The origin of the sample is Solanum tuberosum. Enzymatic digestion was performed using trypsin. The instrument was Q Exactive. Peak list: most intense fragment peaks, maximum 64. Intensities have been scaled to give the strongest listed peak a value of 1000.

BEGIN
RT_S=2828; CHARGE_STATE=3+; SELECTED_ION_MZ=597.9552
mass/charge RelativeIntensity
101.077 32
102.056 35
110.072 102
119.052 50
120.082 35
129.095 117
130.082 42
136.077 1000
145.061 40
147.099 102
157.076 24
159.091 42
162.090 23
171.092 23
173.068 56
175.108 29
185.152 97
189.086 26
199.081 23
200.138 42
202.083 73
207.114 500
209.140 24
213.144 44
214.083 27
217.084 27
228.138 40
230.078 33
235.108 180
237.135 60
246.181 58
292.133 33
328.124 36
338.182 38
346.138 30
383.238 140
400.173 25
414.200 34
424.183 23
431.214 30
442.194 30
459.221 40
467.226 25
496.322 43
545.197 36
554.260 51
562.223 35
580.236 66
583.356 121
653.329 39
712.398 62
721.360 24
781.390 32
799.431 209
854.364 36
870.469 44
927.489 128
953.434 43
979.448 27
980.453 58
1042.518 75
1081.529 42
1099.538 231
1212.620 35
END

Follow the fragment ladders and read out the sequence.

Precursor at m/z 597.9552 and 3+, hence neutral mass 1790.844 Da.

y ions: C-terminus first, starting mass water plus a proton (19.018):
y2 246.181: +227.163 = a gap that could be K + V
y3 383.238: +137.057 = H
y4 496.322: +113.084 = L/I
y5 583.356: +87.034 = S
y6 712.398: +129.042 = E
y7 799.431: +87.033 = S
y8 870.469: +71.038 = A
y9 927.489: +57.020 = G
y10 1042.518: +115.029 = D
y11 1099.538: +57.020 = G
y12 1212.620: +113.082 = L/I
The last y ion falls 579.23 short of MH+, which corresponds to a stretch of undetermined residues

b series, N-terminal residue first, counted from a proton (1.007):
b2 235.108: +234.101 = a gap that could be A + Y, or F + S, or H + P
b3 292.133: +57.025 = G
b(n) 580.236: +288.103 = a stretch of undetermined residues

That gives [gap 234.101]G[gap 288.103]LGDGASESLH[gap 227.163]; these steps do not settle the rest. L stands for leucine or isoleucine, which have the same mass.

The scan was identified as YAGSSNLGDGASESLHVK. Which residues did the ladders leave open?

- YA: calculated 234.100, observed 234.101
- SSN: calculated 288.107, observed 288.103
- VK: calculated 227.163, observed 227.163
The peptide's calculated mass is 1790.844 Da.

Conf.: near certain
Ions assigned:
y2: 246.181
y3: 383.238
y4: 496.322
y5: 583.356
y6: 712.398
y7: 799.431
y8: 870.469
y9: 927.489
y10: 1042.518
y11: 1099.538
y12: 1212.620
b2: 235.108
b3: 292.133
b6: 580.236
y11-H2O: 1081.529
b6-H2O: 562.223
a2: 207.114
int GS: 145.061
int SE-CO: 189.086
int SN: 202.083
int HV-CO: 209.140
int SE: 217.084
int GDG: 230.078
int HV: 237.135
int SLH: 338.182
int GSSN: 346.138
int ESLH: 467.226
immonium E: 102.056
immonium H: 110.072
immonium Y: 136.077